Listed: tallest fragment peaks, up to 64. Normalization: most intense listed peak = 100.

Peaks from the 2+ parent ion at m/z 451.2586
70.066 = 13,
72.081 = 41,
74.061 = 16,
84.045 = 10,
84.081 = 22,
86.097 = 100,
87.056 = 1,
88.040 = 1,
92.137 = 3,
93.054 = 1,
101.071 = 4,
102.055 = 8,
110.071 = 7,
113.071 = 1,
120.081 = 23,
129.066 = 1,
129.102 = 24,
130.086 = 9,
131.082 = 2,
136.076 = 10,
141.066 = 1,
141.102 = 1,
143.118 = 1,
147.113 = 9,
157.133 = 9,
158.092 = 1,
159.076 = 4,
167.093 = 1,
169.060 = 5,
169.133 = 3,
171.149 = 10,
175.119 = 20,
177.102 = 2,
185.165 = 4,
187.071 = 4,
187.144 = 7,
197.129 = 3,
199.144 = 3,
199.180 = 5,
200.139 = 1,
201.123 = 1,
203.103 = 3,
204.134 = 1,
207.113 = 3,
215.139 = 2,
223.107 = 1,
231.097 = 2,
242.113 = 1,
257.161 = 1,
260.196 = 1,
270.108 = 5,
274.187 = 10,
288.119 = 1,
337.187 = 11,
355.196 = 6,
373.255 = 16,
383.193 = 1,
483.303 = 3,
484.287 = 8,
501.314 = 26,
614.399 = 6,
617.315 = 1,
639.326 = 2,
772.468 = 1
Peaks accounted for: 86.097 Imm-L/I | 72.081 Imm-V | 501.314 y4 | 175.119 y1 | 74.061 Imm-T | 373.255 y3 | 171.149 internal VV-28 | 274.187 y2 | 84.045 Imm-E-18 | 102.055 a1 | 484.287 y4-17 | 187.144 internal TL-28 | 614.399 y5 | 270.108 b3-18 | 169.060 b2-18 | 101.071 Imm-Q | 187.071 b2 | 159.076 a2 | 483.303 y4-18 | 199.144 internal VV | 197.129 internal TL-18 | 215.139 internal TL | 257.161 y2-17 | 383.193 b4-18 | 288.119 b3 | 772.468 y7 | 158.092 y1-17
Plausible peptides:
#1 EGTLQVVR, firm, 99%
PTMs: none
Calculated monoisotopic mass: 900.5029 Da
Precursor mass error: -0.3 ppm
Share of listed intensity explained: 62%
Cleavages seen: 7 of 7

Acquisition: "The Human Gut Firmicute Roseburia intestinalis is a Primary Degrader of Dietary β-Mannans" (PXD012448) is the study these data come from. The sample originates from Roseburia intestinalis L1-82. Sample conditions: strain: L1-82; genome: PRJNA30005; medium: YCFA with 0.5% glucose; time: mid-exponential phase. Protease for the digest: trypsin. Fragmentation by HCD; spectra measured on Q Exactive.